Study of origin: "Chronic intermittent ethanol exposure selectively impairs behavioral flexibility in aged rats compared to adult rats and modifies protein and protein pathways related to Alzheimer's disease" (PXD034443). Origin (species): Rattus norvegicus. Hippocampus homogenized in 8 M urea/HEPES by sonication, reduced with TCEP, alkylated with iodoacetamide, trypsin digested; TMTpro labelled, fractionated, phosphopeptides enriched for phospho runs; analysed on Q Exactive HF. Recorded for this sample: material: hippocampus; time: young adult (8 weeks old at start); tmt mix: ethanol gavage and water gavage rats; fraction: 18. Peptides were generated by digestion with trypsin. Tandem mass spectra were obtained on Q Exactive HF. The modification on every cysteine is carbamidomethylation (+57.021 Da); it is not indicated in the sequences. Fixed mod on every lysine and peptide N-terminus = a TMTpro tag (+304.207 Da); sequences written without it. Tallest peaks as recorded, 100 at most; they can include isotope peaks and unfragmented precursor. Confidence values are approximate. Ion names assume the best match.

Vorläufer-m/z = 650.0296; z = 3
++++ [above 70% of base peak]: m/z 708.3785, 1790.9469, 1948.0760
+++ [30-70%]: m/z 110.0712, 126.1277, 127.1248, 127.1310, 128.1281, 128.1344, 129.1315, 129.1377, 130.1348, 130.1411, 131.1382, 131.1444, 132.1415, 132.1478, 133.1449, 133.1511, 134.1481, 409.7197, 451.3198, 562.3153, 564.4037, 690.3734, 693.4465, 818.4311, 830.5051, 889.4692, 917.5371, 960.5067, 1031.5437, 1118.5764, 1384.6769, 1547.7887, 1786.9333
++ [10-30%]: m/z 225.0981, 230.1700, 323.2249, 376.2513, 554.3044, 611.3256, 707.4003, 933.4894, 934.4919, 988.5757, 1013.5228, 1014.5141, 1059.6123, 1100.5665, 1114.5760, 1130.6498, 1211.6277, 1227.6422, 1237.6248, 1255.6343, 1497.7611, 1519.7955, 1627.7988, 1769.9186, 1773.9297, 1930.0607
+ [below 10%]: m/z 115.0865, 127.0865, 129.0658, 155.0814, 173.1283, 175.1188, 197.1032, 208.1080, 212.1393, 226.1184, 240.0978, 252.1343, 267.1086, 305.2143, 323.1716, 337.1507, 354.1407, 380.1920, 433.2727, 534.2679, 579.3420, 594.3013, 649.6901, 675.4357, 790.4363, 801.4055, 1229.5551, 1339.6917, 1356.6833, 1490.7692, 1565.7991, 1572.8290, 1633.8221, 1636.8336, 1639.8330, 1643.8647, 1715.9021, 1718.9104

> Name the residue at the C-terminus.
K, lysine.

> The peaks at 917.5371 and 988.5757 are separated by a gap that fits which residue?
That is a gap of 71.0386, so it matches alanine (A) (residue mass 71.0371).

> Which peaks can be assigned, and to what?
H immonium at 110.0712, reporter at 126.1277, reporter at 127.1248, reporter at 127.1310, reporter at 128.1281, reporter at 128.1344, reporter at 129.1315, reporter at 129.1377, reporter at 130.1348, reporter at 130.1411, reporter at 131.1382, reporter at 131.1444, reporter at 132.1415, reporter at 132.1478, reporter at 133.1449, reporter at 133.1511, reporter at 134.1481, int(SH-28) at 197.1032, int(SH) at 225.0981, int(HE) at 267.1086, tag ion at 305.2143, int(SHE) at 354.1407, b1 at 376.2513, int(HEL) at 380.1920, b2 at 433.2727, y1 at 451.3198, b3 at 562.3153, y2 at 564.4037, y3-18 at 675.4357, b4 at 690.3734, y3 at 693.4465, a5 at 790.4363, b5-17 at 801.4055, b5 at 818.4311, y4 at 830.5051, b6 at 889.4692, y5 at 917.5371, b7 at 960.5067, y6 at 988.5757, b8-17 at 1014.5141, b8 at 1031.5437, y7 at 1059.6123, b9-18 at 1100.5665, b9 at 1118.5764, y8 at 1130.6498, a10 at 1227.6422, b10-18 at 1237.6248, b10 at 1255.6343, a11 at 1356.6833, b11 at 1384.6769, b12 at 1497.7611, y12 at 1572.8290, precursor at 1948.0760

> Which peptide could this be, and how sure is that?
  AGEQQAAASHELK [near certain]

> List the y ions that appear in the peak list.
y1, y2, y3, y4, y5, y6, y7, y8 and y12.

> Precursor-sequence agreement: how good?
Calculation gives m/z 650.0296, hence an error of -0.1 ppm.

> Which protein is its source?
Nuclear mitotic apparatus protein 1 (Numa1, F1LW91), residues 915 to 927.